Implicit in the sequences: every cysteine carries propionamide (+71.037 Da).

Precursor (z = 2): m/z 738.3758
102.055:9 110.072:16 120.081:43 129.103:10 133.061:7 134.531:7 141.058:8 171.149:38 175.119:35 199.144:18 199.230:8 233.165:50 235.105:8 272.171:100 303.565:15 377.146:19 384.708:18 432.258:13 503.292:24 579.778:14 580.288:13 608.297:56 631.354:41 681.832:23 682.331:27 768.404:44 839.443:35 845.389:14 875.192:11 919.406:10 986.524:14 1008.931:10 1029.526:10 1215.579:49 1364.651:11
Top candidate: LFGGDFAHQASVAR, 99%
Chemical formula: C66H98N20O19; Theoretical neutral mass: 1474.7317 Da; Precursor error: +3.6 ppm; Matched intensity: 65%; Backbone bonds with an ion: 10 of 13; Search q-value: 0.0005; From protein: Tripeptidyl-peptidase 1 (TPP1, Q0V8B6); Residues: 246-259
Labelled peaks:
102.055 9 ?
110.072 16 imm H
120.081 43 imm F
129.103 10 ?
133.061 7 ?
134.531 7 ?
141.058 8 ?
171.149 38 ?
175.119 35 y1
199.144 18 ?
199.230 8 ?
233.165 50 a2
235.105 8 ?
272.171 100 ?
303.565 15 ?
377.146 19 int FGGD
384.708 18 y7 2+
432.258 13 y4
503.292 24 y5
579.778 14 y11 2+
580.288 13 ?
608.297 56 y12 2+
631.354 41 y6
681.832 23 y13 2+
682.331 27 y13 2+ iso1
768.404 44 y7
839.443 35 y8
845.389 14 b8
875.192 11 ?
919.406 10 ?
986.524 14 y9
1008.931 10 ?
1029.526 10 ?
1215.579 49 y12
1364.651 11 ?

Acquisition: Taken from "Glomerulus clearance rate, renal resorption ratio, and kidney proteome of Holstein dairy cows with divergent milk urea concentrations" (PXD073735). Source species: Bos taurus. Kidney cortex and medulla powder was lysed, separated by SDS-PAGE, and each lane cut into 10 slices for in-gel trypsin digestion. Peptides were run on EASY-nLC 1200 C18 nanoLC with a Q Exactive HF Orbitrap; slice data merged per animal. The sample: strain: German Holstein; material: kidney cortex and medulla; medium: total mixed ration, 15% crude protein. Protease for the digest: trypsin. Instrument | Q Exactive HF.